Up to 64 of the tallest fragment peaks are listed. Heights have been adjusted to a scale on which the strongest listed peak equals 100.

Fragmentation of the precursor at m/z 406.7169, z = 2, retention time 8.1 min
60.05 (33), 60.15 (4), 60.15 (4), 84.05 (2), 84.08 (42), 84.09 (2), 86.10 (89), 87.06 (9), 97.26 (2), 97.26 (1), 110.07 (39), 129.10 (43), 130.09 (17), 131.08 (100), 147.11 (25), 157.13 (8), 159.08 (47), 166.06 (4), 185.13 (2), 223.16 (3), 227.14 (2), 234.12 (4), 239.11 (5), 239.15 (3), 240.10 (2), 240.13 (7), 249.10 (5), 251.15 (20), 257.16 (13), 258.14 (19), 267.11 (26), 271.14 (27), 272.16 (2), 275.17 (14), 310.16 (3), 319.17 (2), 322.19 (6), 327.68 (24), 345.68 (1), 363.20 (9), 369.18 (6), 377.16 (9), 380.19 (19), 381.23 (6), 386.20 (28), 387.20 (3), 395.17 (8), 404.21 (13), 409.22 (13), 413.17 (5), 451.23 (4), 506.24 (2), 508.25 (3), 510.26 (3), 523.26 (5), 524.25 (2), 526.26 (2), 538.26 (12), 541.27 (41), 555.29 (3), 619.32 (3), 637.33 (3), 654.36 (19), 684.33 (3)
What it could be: {"SALHEQK": "99%"}
PTMs: none
Mass error: +0.5 ppm
Cleavages seen: 6 of 6
Neutral mass: 811.419 Da
Fragment matches:
a1	60.05
immonium E-H2O	84.05
immonium K-NH3	84.08
immonium L/I	86.10
immonium H	110.07
y1-H2O	129.10
y1-NH3	130.09
a2	131.08
y1	147.11
int AL-CO	157.13
b2	159.08
int AL	185.13
int LH-CO	223.16
int HE-CO	239.11
int HE-H2O	249.10
int LH	251.15
y2-H2O	257.16
y2-NH3	258.14
int HE	267.11
y4++	271.14
b3	272.16
y2	275.17
y5-NH3++	319.17
int ALH	322.19
y5++	327.68
y6++	363.20
int HEQ-H2O	377.16
int LHE	380.19
y3-H2O	386.20
int HEQ	395.17
y3	404.21
b4	409.22
int ALHE	451.23
int LHEQ	508.25
a5	510.26
y4-H2O	523.26
y4-NH3	524.25
b5	538.26
y4	541.27
y5-NH3	637.33
y5	654.36

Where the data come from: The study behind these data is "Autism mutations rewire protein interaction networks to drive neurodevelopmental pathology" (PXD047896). Derived from Homo sapiens. Conditions of this sample: method: Orbitrap Fusion Lumos, label-free. Proteolytic enzyme: trypsin. Peptide fragmentation: HCD.